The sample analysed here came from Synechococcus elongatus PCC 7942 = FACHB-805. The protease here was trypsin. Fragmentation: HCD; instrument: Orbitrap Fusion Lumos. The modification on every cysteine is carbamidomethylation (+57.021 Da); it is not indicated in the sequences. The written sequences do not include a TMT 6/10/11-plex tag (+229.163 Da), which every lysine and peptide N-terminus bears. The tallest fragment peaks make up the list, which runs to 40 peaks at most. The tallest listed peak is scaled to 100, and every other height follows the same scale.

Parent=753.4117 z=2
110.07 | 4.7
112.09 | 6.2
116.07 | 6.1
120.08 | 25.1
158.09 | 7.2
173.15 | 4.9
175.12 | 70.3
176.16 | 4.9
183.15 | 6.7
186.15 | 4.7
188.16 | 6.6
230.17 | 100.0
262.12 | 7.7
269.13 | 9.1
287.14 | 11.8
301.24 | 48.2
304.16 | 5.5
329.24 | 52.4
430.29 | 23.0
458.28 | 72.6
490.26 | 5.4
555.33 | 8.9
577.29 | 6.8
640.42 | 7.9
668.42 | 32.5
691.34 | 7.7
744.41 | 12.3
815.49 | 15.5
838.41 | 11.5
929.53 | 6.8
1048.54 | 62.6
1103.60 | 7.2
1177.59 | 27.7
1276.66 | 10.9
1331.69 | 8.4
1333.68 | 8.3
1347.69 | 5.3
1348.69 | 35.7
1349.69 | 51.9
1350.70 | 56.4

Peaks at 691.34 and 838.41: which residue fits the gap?
The step is 147.07; phenylalanine (F) has residue mass 147.07 and matches it.

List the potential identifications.
1. VEPIFNSSVER, 0.99

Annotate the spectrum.
112.09 is immonium R-17; 120.08 is immonium F; 158.09 is y1-17; 175.12 is y1; 230.17 is intact tag; 262.12 is internal FN; 287.14 is y2-17; 301.24 is a1; 304.16 is y2; 329.24 is b1; 430.29 is a2; 458.28 is b2; 490.26 is y4; 555.33 is b3; 577.29 is y5; 640.42 is a4; 668.42 is b4; 691.34 is y6; 744.41 is precursor-18^2; 815.49 is b5; 838.41 is y7; 929.53 is b6; 1048.54 is y9; 1103.60 is b8; 1177.59 is y10

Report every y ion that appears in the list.
y1, y2, y4, y5, y6, y7, y9 and y10.

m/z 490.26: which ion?
The m/z 490.26 peak is y4, meaning the last 4 residues (SVER), charge 1+.